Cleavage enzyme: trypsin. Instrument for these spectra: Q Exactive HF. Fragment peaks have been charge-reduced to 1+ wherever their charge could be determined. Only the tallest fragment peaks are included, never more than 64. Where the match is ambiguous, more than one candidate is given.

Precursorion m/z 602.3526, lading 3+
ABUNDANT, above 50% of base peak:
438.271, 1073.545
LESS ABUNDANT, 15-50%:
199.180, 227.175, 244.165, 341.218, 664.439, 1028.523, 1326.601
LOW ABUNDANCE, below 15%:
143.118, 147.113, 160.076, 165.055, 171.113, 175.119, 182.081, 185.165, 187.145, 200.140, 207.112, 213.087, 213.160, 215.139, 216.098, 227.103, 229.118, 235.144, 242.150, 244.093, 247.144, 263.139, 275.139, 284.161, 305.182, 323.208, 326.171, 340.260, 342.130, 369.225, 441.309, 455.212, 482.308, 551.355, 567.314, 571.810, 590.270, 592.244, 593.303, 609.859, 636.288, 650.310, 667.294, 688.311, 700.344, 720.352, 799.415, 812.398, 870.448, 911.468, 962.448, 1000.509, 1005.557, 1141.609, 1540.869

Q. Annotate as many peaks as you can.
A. 147.113 = y1, 171.113 = y3++, 187.145 = internal-LT-CO, 199.180 = a2, 215.139 = internal-LT, 216.098 = internal-SQ, 227.175 = b2, 244.093 = internal-EN, 244.165 = y2, 323.208 = y3-H2O, 340.260 = b3, 341.218 = y3, 438.271 = y4, 441.309 = b4, 551.355 = y5, 664.439 = y6, 1028.523 = b9, 1141.609 = b10

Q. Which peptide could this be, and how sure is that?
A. LLLTSQEENILLPPPK
Conf.: 99%